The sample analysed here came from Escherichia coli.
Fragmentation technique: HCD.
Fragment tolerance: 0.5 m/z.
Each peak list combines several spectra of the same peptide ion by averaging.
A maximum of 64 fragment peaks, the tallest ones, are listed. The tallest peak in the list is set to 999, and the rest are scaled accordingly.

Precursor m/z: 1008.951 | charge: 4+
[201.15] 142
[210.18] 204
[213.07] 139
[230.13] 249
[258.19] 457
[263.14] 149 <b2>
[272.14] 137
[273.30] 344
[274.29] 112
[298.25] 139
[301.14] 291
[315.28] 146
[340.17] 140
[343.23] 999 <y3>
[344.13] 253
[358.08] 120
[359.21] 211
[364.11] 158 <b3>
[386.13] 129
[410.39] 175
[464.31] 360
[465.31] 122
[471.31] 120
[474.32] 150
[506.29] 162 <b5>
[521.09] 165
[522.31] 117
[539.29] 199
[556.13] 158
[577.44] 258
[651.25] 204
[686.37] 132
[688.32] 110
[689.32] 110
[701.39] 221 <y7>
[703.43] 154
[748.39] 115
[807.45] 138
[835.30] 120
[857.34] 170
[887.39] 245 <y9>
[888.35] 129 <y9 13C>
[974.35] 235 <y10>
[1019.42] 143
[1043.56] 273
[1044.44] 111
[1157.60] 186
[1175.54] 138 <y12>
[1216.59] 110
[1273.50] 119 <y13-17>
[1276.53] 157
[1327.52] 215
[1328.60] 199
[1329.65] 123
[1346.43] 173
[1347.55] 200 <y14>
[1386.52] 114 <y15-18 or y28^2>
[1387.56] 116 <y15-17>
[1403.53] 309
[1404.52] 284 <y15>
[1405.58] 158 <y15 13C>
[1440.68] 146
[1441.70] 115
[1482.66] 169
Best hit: FDTAAMSIGALSPEAHEALAEAMNSIGGN[+0.9840]SNSGEGGEDPAR (prob. 70%); else FDTAAMSIGALSPEAHEALAEAMNSIGGNSN[+0.9840]SGEGGEDPAR (prob. 10%); else FDTAAMSIGALSPEAHEALAEAMN[+0.9840]SIGGNSNSGEGGEDPAR (prob. 5%)
The site of the modification is ambiguous.
Organism: Escherichia coli